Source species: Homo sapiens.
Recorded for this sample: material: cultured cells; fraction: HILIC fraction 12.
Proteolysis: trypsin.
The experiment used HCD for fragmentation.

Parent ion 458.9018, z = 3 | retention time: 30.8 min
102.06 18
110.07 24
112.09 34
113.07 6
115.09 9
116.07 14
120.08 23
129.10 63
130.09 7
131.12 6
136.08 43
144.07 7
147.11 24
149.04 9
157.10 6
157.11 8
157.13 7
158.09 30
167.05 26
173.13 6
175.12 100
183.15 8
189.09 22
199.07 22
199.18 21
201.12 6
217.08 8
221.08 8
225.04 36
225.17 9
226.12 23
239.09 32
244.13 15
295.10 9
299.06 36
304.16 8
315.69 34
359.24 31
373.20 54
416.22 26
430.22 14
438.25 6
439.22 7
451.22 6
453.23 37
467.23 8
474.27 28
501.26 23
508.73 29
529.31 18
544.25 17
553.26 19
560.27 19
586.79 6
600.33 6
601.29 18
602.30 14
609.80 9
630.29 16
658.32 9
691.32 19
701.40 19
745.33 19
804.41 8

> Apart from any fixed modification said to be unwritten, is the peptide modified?
Yes. To be listed: carbamidomethylation on C3.

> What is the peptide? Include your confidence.
RLC(+57.02)AEDRDALR
P(correct): 99%

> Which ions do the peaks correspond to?
102.06 (imm E); 112.09 (imm R-NH3); 157.11 (y1-H2O); 158.09 (y1-NH3); 175.12 (y1); 315.69 (y5²⁺); 359.24 (y3); 373.20 (y6²⁺); 430.22 (b3); 451.22 (b7²⁺); 453.23 (prec-NH3³⁺); 474.27 (y4); 501.26 (b4); 508.73 (b8²⁺); 544.25 (b9²⁺); 553.26 (y9²⁺); 601.29 (y10-NH3²⁺); 602.30 (a5); 609.80 (y10²⁺); 630.29 (b5); 745.33 (b6)

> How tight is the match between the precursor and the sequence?
Since the calculated m/z is 458.9017, the error works out to +0.1 ppm.

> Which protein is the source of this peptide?
Tonsoku-like protein (TONSL, Q96HA7), residues 1343 to 1353.

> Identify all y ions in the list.
y1, y3, y4, y5, y6, y9 and y10.

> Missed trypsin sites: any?
It contains 2, located after R1 and R7.